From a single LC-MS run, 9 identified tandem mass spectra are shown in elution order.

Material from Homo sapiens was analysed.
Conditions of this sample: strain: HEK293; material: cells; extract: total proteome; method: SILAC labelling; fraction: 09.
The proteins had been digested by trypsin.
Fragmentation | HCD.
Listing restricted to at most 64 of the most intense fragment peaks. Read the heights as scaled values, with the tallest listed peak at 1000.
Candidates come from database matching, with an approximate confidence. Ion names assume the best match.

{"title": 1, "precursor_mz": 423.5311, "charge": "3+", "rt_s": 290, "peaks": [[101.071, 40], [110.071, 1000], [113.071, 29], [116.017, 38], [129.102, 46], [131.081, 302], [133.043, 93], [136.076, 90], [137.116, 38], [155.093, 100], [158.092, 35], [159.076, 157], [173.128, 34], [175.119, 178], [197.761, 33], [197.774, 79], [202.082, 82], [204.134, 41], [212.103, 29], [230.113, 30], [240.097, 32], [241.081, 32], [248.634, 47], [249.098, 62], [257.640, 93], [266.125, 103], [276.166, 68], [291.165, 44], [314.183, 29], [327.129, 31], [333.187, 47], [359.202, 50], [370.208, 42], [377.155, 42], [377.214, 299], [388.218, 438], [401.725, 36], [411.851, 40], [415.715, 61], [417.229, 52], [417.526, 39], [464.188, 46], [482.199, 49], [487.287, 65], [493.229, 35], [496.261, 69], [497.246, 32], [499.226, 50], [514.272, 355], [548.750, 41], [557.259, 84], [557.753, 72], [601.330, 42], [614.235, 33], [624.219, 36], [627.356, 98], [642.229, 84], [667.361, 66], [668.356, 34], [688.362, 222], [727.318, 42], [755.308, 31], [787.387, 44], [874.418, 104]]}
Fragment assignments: y1 +R = 175.119, y2 +T = 276.166, y3 +T = 377.214, y4 +H = 514.272, y4²⁺ = 257.640, y5 +L = 627.356, y5²⁺ = 314.183, y6 +C[Carbamidomethyl] = 787.387, y7 +S = 874.418, b2 +HQ = 266.125, b4 +ES = 482.199, b5 +C[Carbamidomethyl] = 642.229, b6 +L = 755.308, y1-NH3 = 158.092, y3-H2O = 359.202, y4-H2O = 496.261, y4-NH3 = 497.246, y4-H2O²⁺ = 248.634, y8-H2O²⁺ = 493.229, y9-H2O²⁺ = 557.259, y9-NH3²⁺ = 557.753, b2-NH3 = 249.098, b3-H2O = 377.155, b4-H2O = 464.188, b5-H2O = 624.219, a5 = 614.235, a6 = 727.318, precursor-H2O³⁺ = 417.526, Q immonium = 101.071, H immonium = 110.071, C(cam) immonium = 133.043
What it could be:
* HQESC[Carbamidomethyl]LHTTR: confident
Molecular formula: C50H81N19O18S | Precursor error: -1.0 ppm | Organism: Homo sapiens

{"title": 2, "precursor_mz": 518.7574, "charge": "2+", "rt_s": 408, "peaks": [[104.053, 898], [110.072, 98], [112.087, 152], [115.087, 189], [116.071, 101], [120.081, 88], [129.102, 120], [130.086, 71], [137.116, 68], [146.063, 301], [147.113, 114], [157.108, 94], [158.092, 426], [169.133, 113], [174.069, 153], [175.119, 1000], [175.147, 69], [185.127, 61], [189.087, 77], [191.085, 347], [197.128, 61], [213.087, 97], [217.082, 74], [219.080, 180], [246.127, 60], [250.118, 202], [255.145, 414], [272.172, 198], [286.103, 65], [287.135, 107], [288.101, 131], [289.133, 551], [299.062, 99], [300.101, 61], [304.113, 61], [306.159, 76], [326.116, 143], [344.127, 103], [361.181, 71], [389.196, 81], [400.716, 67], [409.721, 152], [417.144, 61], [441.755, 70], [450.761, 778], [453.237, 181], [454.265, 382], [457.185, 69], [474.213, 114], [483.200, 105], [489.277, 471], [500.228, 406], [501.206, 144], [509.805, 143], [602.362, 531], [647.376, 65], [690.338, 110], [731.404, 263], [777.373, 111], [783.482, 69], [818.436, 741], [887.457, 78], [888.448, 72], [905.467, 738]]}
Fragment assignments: y1 +K = 147.113, y4 +GRE = 489.277, y5 +I = 602.362, y6 +E = 731.404, y7 +S = 818.436, y7²⁺ = 409.721, y8 +S = 905.467, y8²⁺ = 453.237, b2 +MS = 219.080, y1-H2O = 129.102, y1-NH3 = 130.086, y7-H2O²⁺ = 400.716, y8-H2O = 887.457, y8-NH3 = 888.448, b3-H2O = 288.101, b4-H2O = 417.144, a2 = 191.085, int. SSE-H2O = 286.103, int. SSE = 304.113, M immonium = 104.053, R-NH3 immonium = 112.087
What it could be:
* MSSEIGREK: confident
Molecular formula: C41H73N13O16S | Precursor error: -1.6 ppm | Organism: Homo sapiens

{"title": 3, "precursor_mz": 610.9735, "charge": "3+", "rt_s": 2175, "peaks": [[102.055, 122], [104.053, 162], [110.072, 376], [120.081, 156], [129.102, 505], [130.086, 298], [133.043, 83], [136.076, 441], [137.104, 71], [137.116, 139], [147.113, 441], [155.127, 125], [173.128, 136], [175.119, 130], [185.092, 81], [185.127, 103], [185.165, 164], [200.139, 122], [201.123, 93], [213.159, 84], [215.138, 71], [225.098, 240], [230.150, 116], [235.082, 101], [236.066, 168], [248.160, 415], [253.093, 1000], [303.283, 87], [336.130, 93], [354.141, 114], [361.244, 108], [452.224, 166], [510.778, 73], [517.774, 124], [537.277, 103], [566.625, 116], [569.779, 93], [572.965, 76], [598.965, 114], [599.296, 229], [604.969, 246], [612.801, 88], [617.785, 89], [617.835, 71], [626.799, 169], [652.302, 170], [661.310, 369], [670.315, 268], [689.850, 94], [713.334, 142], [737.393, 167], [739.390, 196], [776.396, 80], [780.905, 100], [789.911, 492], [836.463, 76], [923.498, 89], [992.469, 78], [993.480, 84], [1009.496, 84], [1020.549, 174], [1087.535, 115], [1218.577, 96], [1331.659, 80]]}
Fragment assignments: y1 +K = 147.113, y2 +T = 248.160, y3 +L = 361.244, y12²⁺ = 689.850, y13²⁺ +V = 739.390, y14²⁺ +T = 789.911, b2 +DH = 253.093, b3 +T = 354.141, b10²⁺ = 569.779, b11²⁺ +N = 626.799, b12²⁺ +S = 670.315, y1-H2O = 129.102, y1-NH3 = 130.086, y2-H2O = 230.150, y14-H2O²⁺ = 780.905, b2-H2O = 235.082, b3-H2O = 336.130, b12-H2O²⁺ = 661.310, a2 = 225.098, precursor-H2O³⁺ = 604.969, int. TV-CO = 173.128, int. TV = 201.123, int. LT = 215.138, E immonium = 102.055, M immonium = 104.053, H immonium = 110.072
What it could be:
* DHTVSRLEEANSMLTK: confident
Molecular formula: C75H127N23O28S | Precursor error: +2.5 ppm | Organism: Homo sapiens

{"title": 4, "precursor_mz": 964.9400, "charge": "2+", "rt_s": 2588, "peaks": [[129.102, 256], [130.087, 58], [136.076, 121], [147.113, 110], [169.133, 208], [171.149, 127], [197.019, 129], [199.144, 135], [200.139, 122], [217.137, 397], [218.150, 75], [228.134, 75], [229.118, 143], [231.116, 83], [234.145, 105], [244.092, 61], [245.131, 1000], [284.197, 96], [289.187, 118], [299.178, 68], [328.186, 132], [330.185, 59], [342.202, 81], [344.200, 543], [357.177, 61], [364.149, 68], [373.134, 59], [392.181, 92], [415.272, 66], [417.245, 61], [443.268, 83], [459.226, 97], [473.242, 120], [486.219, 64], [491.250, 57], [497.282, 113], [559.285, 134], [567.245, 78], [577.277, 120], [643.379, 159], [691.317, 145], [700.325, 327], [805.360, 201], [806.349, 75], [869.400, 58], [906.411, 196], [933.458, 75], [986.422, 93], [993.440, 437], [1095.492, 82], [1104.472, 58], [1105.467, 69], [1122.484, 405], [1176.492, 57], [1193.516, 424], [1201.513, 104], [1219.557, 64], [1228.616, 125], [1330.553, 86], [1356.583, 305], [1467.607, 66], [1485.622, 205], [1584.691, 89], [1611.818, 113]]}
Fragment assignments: y1 +K = 147.113, y2 +A = 218.150, y3 +A = 289.187, y4 +Q = 417.245, y5 +C[Carbamidomethyl] = 577.277, y6 +N = 691.317, y7 +N = 805.360, y8 +T = 906.411, y9 +S = 993.440, y10 +E = 1122.484, y11 +A = 1193.516, y12 +Y = 1356.583, y13 +E = 1485.622, y14 +V = 1584.691, b2 +LM = 245.131, b3 +V = 344.200, b4 +V = 443.268, y1-H2O = 129.102, y1-NH3 = 130.087, y2-H2O = 200.139, y10-H2O = 1104.472, y11-NH3 = 1176.492, y13-H2O = 1467.607, b11-H2O = 1219.557, a2 = 217.137, a4 = 415.272, int. VV-CO = 171.149, int. VV = 199.144, int. VE = 229.118, int. MV = 231.116, int. VVE = 328.186, int. MVV = 330.185, int. EYA = 364.149, int. VEY = 392.181, int. MVVE = 459.226, int. VVEY = 491.250, Y immonium = 136.076, y10-H2O 13C = 1105.467
What it could be:
* LMVVEYAESTNNC[Carbamidomethyl]QAAK via the M+1 peak: probable
Molecular formula: C80H130N22O29S2 | Organism: Homo sapiens

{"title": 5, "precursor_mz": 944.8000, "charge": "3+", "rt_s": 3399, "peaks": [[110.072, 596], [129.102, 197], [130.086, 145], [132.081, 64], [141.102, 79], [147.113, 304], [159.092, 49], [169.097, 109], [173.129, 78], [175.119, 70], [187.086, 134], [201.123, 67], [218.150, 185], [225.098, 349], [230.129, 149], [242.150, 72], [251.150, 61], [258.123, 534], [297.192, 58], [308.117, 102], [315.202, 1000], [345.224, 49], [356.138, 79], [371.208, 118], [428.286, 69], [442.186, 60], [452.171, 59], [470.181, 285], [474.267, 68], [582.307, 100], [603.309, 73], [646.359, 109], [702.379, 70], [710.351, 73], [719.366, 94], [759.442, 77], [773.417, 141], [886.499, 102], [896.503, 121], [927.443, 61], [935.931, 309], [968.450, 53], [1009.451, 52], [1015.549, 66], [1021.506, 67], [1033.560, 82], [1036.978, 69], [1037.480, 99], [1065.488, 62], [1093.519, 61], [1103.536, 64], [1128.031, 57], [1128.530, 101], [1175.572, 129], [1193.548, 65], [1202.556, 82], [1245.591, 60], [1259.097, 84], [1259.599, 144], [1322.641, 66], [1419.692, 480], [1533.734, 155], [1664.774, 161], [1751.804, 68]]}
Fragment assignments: y1 +K = 147.113, y2 +A = 218.150, y3 +P = 315.202, y4 +I = 428.286, y6 +SM = 646.359, y7 +I = 759.442, y8 +H = 896.503, y9 +H = 1033.560, y17²⁺ = 1021.506, b2 +AW = 258.123, b3 +L = 371.208, b7 = 927.443, b15²⁺ = 968.450, b16²⁺ +H = 1036.978, b17²⁺ +I = 1093.519, b19²⁺ +SM = 1202.556, b20²⁺ +I = 1259.097, y1-H2O = 129.102, y1-NH3 = 130.086, y2-NH3 = 201.123, y3-H2O = 297.192, y9-H2O = 1015.549, b18-H2O²⁺ = 1128.031, b18-NH3²⁺ = 1128.530, b19-H2O²⁺ = 1193.548, a2 = 230.129, int. PA-CO = 141.102, int. PA = 169.097, int. LQ = 242.150, int. LH = 251.150, H immonium = 110.072, W immonium = 159.092, b16²⁺ 13C = 1037.480, b20²⁺ 13C = 1259.599
What it could be:
* AWLQQYHNQC[Carbamidomethyl]QEVLHHISMIPAK via the M+1 peak: probable
Molecular formula: C126H191N37O34S2 | Organism: Homo sapiens

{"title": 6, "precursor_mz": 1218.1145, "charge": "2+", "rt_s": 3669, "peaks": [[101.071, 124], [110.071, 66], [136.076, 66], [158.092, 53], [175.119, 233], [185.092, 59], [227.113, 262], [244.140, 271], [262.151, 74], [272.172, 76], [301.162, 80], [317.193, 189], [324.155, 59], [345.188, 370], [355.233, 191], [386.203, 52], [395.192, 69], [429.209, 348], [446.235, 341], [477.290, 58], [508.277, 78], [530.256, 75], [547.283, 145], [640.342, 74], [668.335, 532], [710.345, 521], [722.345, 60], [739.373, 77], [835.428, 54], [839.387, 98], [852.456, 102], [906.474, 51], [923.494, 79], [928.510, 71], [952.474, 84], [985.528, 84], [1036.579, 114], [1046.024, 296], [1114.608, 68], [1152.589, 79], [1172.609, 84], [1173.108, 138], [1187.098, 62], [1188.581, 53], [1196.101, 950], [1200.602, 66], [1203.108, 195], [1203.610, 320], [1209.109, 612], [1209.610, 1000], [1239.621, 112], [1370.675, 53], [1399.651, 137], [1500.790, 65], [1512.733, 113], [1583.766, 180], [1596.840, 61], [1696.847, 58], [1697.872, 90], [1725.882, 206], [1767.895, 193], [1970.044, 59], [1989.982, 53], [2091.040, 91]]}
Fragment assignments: y1 +R = 175.119, y2 +S = 262.151, y4 +PS = 446.235, y5 +T = 547.283, y6 +Y = 710.345, y7 +E = 839.387, y8 +L = 952.474, y10 +SL = 1152.589, y11 +S = 1239.621, y12 +C[Carbamidomethyl] = 1399.651, y13 +L = 1512.733, y14 +A = 1583.766, y15 +I = 1696.847, y16 +A = 1767.895, y19 +PPE = 2091.040, y19²⁺ = 1046.024, b2 +SR = 244.140, b3 +T = 345.188, b6 +PPE = 668.335, b7 +A = 739.373, b8 +I = 852.456, b9 +A = 923.494, b10 +L = 1036.579, b13 +C[Carbamidomethyl]SS = 1370.675, b15 +LL = 1596.840, b16 +E = 1725.882, b18 +YT = 1989.982, y1-NH3 = 158.092, y4-NH3 = 429.209, y5-NH3 = 530.256, b2-NH3 = 227.113, b7-NH3 = 722.345, b8-NH3 = 835.428, b9-NH3 = 906.474, a3 = 317.193, a6 = 640.342, precursor-H2O²⁺ = 1209.109, precursor-NH3²⁺ = 1209.610, int. PS = 185.092, int. PPE = 324.155, int. PPEA = 395.192, int. PPEAI = 508.277, Y immonium = 136.076
What it could be:
* SRTPPEAIALC[Carbamidomethyl]SSLLEYTPSSR: confident
Molecular formula: C104H171N29O36S | Precursor error: -0.7 ppm | Organism: Homo sapiens

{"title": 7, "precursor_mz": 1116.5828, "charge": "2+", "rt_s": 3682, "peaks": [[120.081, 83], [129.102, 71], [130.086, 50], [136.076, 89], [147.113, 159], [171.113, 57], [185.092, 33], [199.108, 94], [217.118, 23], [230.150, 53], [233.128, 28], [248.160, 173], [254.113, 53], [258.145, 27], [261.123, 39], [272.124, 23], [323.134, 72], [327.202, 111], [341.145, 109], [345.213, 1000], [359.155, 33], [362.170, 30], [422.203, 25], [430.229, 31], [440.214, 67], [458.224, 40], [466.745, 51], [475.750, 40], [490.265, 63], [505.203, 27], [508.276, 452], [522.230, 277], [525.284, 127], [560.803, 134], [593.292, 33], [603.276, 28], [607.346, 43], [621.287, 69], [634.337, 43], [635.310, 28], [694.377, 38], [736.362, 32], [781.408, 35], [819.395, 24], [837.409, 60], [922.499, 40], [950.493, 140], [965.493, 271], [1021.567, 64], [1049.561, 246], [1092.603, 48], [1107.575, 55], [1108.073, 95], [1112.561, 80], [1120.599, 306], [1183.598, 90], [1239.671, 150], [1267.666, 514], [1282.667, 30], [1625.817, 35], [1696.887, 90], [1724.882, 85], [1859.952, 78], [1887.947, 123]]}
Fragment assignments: y1 +K = 147.113, y2 +T = 248.160, y3 +P = 345.213, y4 +Y = 508.276, y5 +V = 607.346, y6 +S = 694.377, y7 +S = 781.408, y9 +PS = 965.493, y10 +F = 1112.561, y11 +A = 1183.598, y12 +V = 1282.667, b4 = 522.230, b5 +L = 635.310, b6 +T = 736.362, b7 +T = 837.409, b8 +L = 950.493, b9 +V = 1049.561, b10 +A = 1120.599, b10²⁺ = 560.803, b11 +F = 1267.666, b11²⁺ = 634.337, b15 = 1625.817, b16 +V = 1724.882, b17 +Y = 1887.947, y1-H2O = 129.102, y1-NH3 = 130.086, y2-H2O = 230.150, y3-H2O = 327.202, y4-H2O = 490.265, b4-NH3 = 505.203, b7-H2O = 819.395, a8 = 922.499, a9 = 1021.567, a10 = 1092.603, a11 = 1239.671, a16 = 1696.887, a17 = 1859.952, precursor-H2O²⁺ = 1107.575, precursor-NH3²⁺ = 1108.073, int. VA = 171.113, int. PS = 185.092, int. PT = 199.108, int. YP-CO = 233.128, int. PSS-H2O = 254.113, int. YP = 261.123, int. PSS = 272.124, int. PSSS = 359.155, int. YPT = 362.170, int. PSSSV = 458.224, int. PSSSVY = 621.287, F immonium = 120.081, Y immonium = 136.076
What it could be:
* RYSDLTTLVAFPSSSVYPTK: confident
Molecular formula: C102H158N24O32 | Precursor error: +1.6 ppm | Organism: Homo sapiens

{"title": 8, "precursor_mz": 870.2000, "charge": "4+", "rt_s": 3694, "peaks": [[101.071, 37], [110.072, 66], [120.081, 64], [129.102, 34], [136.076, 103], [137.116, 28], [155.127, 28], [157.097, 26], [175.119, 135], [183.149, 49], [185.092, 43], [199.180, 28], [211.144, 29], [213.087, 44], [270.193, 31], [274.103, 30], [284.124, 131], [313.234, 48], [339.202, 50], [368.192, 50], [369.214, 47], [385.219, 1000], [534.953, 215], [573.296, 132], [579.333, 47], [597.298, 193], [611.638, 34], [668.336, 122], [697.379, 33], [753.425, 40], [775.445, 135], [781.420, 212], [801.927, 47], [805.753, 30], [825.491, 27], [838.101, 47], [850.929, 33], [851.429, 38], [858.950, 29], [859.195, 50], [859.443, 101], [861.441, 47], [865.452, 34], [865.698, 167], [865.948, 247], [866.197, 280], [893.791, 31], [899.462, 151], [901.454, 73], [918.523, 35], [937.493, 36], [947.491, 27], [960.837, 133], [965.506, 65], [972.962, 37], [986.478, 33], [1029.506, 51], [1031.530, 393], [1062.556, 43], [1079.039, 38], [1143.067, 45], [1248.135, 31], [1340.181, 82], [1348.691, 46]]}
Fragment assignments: y1 +R = 175.119, y7 = 775.445, y14²⁺ = 801.927, y14³⁺ = 534.953, y15²⁺ +D = 859.443, y15³⁺ = 573.296, y16³⁺ +D = 611.638, y22³⁺ = 838.101, y24²⁺ +PS = 1348.691, y24³⁺ = 899.462, y26³⁺ +AI = 960.837, y28³⁺ +PD = 1031.530, b2 +RL = 270.193, b3 +D = 385.219, b5 +PD = 597.298, b6 +A = 668.336, b7 +I = 781.420, b9 +PS = 965.506, b10 +P = 1062.556, b21³⁺ = 805.753, b24³⁺ +GTE = 901.454, y15-NH3²⁺ = 850.929, y17-NH3²⁺ = 972.962, y18-NH3²⁺ = 1029.506, y19-NH3²⁺ = 1079.039, y20-NH3²⁺ = 1143.067, y22-NH3²⁺ = 1248.135, y24-NH3²⁺ = 1340.181, b3-NH3 = 368.192, b8-NH3 = 861.441, b9-H2O = 947.491, a7 = 753.425, precursor-H2O⁴⁺ = 865.452, precursor-NH3⁴⁺ = 865.698, int. GV-CO = 129.102, int. GV = 157.097, int. IP-CO = 183.149, int. PS = 185.092, int. IP = 211.144, int. DP = 213.087, int. PDA = 284.124, int. PIQ = 339.202, int. AIPS = 369.214, Q immonium = 101.071, F immonium = 120.081, y15-NH3²⁺ 13C = 851.429, precursor-NH3⁴⁺ 13C = 865.948, precursor-NH3⁴⁺ 13C2 = 866.197
What it could be:
* RLDPDAIPSPIQVIEDDRNNRGTEPFVTGVR via the M+1 peak: probable
Molecular formula: C149H242N46O50 | Organism: Homo sapiens

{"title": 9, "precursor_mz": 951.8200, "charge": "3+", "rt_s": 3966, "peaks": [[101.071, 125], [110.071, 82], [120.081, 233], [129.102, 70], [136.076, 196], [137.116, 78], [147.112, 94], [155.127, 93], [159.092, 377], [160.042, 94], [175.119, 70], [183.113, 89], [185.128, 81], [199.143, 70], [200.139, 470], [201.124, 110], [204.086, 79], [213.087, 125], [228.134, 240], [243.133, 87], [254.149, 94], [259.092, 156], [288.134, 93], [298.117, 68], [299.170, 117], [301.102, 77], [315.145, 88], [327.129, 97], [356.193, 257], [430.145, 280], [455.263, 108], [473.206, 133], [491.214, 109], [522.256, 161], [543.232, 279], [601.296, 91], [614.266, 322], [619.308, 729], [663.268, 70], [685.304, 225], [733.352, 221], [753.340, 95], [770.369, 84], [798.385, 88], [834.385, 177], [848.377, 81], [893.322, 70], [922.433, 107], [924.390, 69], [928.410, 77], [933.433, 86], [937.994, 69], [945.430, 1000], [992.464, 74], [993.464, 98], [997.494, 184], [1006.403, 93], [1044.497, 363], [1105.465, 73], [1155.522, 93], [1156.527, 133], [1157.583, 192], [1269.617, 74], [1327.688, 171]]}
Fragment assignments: y1 +K = 147.112, y4 +PYD = 522.256, y5 +P = 619.308, y6 +N = 733.352, y7 +D = 848.377, y8 +P = 945.430, y9 +V = 1044.497, y10 +I = 1157.583, y12 +GL = 1327.688, b2 +NI = 228.134, b3 +Q = 356.193, b4 +V = 455.263, b7 +DEA = 770.369, b9 +NL = 997.494, y1-H2O = 129.102, y5-H2O = 601.296, y8-NH3 = 928.410, b7-NH3 = 753.340, a2 = 200.139, int. PD = 213.087, int. TW = 288.134, int. ANL = 299.170, int. WQ = 315.145, int. PDN = 327.129, int. PPYD = 473.206, Q immonium = 101.071, Y immonium = 136.076, W immonium = 159.092
What it could be:
* NIQVDEANLLTWQGLIVPDNPPYDK via the M+1 peak: probable
Molecular formula: C129H198N32O41 | Organism: Homo sapiens